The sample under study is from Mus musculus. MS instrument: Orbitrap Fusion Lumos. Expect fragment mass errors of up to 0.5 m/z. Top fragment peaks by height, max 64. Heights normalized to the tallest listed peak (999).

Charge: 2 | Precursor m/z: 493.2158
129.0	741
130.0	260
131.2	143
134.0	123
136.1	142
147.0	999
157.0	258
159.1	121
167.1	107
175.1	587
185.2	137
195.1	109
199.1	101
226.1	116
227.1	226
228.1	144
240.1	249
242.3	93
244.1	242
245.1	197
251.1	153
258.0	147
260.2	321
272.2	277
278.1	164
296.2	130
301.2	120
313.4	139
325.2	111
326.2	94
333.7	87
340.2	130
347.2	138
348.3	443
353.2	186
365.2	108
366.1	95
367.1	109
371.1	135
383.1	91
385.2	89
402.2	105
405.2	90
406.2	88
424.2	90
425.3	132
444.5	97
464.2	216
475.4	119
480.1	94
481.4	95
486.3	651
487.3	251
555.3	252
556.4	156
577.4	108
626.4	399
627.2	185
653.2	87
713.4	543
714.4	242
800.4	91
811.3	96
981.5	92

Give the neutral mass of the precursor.
Applying (m/z − 1.00728) × 2 yields 984.417 Da.

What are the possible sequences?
{"SSSAS(ph)PELK": "near certain, 99%"}

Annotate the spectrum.
260.2 is y2, 486.3 is y4, 653.2 is y5, 811.3 is y7, 175.1 is b2, 129.0 is y1-H2O, 555.3 is y5-H3PO4, 626.4 is y6-H3PO4, 713.4 is y7-H3PO4, 800.4 is y8-H3PO4, 157.0 is b2-H2O, 244.1 is b3-H2O, 402.2 is b5-H3PO4, 147.0 is y1 or a2, 444.5 is parent-H3PO4^2, 487.3 is y4+i, 627.2 is y6-H3PO4+i, 714.4 is y7-H3PO4+i

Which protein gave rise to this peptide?
Serine/arginine repetitive matrix protein 2 (Srrm2, Q8BTI8), residues 1376 to 1384.